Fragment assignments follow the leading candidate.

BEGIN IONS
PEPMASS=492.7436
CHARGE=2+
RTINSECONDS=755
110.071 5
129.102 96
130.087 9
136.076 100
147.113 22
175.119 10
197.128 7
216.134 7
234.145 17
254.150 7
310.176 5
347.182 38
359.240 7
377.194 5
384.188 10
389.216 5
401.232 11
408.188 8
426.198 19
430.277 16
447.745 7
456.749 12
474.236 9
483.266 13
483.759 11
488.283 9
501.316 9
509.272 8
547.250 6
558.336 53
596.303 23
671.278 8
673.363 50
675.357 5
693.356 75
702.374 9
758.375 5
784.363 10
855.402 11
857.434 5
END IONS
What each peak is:
* 147.113 = y1 +K
* 310.176 = y2 +Y
* 509.272 = y4 +AQ
* 596.303 = y5 +S
* 693.356 = y6 +P
* 347.182 = y6++
* 547.250 = b6
* 129.102 = y1-H2O
* 130.087 = y1-NH3
* 384.188 = int PSAQ
* 136.076 = Imm-Y
Peptide call: AGYPSAQYK
Posterior probability: 0.99
PTMs: none; Monoisotopic mass: 983.4712 Da; Precursor mass error: +1.4 ppm; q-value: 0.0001; Protein match: non-specific serine/threonine protein kinase (Amuc_1421, B2UKX1); Position in protein: 618-626; Organism: Akkermansia muciniphila; Precursor neutral mass: 983.473 Da

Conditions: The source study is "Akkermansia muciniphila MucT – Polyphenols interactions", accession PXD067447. The origin of the sample is Akkermansia muciniphila ATCC BAA-835. Sample conditions: strain: MucT (ATCC BAA-835); material: cells; medium: basal medium; treatment: vehicle control; time: 21 h. The digest was prepared with trypsin. Run on Orbitrap Exploris 480, fragmented with HCD.